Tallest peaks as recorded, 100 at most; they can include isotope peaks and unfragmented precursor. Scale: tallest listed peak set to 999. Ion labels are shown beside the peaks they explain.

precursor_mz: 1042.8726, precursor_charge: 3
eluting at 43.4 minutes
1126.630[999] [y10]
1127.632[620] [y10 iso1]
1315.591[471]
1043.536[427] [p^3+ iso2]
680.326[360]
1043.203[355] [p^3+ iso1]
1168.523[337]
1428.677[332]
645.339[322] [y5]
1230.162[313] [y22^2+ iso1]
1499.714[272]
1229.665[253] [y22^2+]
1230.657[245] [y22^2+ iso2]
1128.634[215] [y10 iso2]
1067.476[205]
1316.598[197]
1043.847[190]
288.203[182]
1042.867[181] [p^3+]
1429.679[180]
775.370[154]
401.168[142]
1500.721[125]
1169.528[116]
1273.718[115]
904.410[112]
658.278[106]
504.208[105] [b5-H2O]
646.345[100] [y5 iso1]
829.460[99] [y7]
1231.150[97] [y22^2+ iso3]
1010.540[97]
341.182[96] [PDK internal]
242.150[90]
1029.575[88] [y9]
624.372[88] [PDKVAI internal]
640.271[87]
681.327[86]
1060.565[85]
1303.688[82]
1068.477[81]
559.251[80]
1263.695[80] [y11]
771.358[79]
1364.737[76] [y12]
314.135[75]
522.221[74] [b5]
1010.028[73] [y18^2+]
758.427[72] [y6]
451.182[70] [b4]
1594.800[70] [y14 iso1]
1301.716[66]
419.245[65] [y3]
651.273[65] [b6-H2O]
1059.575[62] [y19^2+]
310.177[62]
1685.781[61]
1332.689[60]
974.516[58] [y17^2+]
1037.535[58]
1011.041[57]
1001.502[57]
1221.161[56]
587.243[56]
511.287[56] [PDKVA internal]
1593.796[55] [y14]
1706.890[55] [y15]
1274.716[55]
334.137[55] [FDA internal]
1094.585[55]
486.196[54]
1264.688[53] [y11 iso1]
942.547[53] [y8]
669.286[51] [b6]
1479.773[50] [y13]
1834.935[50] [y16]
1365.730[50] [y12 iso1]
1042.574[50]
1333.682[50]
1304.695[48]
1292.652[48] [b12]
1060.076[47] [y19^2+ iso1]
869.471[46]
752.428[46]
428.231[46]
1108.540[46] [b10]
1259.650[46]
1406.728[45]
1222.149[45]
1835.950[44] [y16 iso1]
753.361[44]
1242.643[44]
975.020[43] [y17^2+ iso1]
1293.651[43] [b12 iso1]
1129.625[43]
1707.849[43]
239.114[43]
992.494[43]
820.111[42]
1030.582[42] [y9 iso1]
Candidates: {"TSFDAFPDKVAIQLNDTHPSLAIPELMR": "99%"}
Mods: none | Chemical formula: C140H220N36O43S | Mass error: +3.3 ppm | Backbone bonds with an ion: 19 of 27 | Precursor neutral mass: 3125.596 Da

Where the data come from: Sample origin: Sus scrofa domesticus. Experimental condition: material: decellularized heart extracellular matrix hydrogel. Proteins were cut into peptides with trypsin. These are HCD spectra acquired on Q Exactive HF.